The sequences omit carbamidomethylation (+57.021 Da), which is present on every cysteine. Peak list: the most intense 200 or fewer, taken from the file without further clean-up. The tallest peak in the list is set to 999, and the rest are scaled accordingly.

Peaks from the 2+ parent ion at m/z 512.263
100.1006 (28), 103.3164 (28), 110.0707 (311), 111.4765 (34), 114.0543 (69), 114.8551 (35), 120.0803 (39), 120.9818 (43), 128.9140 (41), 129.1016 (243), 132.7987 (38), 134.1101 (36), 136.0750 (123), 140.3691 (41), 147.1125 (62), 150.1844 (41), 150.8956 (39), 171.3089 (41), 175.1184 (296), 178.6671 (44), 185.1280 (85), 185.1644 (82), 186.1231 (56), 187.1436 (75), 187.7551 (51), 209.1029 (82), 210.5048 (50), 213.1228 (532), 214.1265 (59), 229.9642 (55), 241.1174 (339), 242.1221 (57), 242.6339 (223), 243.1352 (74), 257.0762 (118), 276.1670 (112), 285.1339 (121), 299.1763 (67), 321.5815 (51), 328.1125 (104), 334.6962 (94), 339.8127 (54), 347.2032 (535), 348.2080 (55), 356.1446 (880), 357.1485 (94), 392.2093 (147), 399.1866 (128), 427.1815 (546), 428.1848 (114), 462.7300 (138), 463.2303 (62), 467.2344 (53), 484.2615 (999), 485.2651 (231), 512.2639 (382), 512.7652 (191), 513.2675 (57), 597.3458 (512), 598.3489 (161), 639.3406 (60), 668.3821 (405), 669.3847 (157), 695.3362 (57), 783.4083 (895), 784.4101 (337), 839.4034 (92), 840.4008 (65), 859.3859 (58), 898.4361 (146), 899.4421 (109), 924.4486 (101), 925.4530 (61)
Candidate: [+26.0157]-VDDALHATR
Probability: 0.90
Mods: an acetaldehyde adduct on the N-terminus; Theoretical neutral mass: 1022.5145 Da; Matched intensity: 79%; Bond coverage: 8 of 8; From protein: Chaperonin GroEL (groEL, A5FIV1); Residues whose order the peaks leave open: none
Assignments: 175.1184 y1; 276.1670 y2; 347.2032 y3; 484.2615 y4; 242.6339 y4++; 597.3458 y5; 299.1763 y5++; 668.3821 y6; 334.6962 y6++; 783.4083 y7; 392.2093 y7++; 898.4361 y8; 241.1174 b2; 356.1446 b3; 427.1815 b4; 467.2344 y4-NH3; 213.1228 a2; 399.1866 a4; 512.2639 prec++; 185.1280 int(AL); 209.1029 int(HA); 110.0707 imm H; 214.1265 a2 iso1; 242.1221 b2 iso1; 243.1352 y4++ iso1; 348.2080 y3 iso1; 357.1485 b3 iso1; 428.1848 b4 iso1; 485.2651 y4 iso1; 512.7652 prec++ iso1; 513.2675 prec++ iso2; 598.3489 y5 iso1; 669.3847 y6 iso1; 784.4101 y7 iso1; 899.4421 y8 iso1

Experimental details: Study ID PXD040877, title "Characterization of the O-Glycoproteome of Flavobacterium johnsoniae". The biological material was derived from Flavobacterium johnsoniae UW101. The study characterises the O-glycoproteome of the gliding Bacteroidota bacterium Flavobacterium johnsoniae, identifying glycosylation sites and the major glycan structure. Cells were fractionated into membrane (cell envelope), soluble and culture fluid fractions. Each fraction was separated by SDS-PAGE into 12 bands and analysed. The sample: strain: UW101; extract: SDS-PAGE gel bands, trypsin digest. Proteolysis: trypsin. Recorded on Orbitrap Fusion Lumos.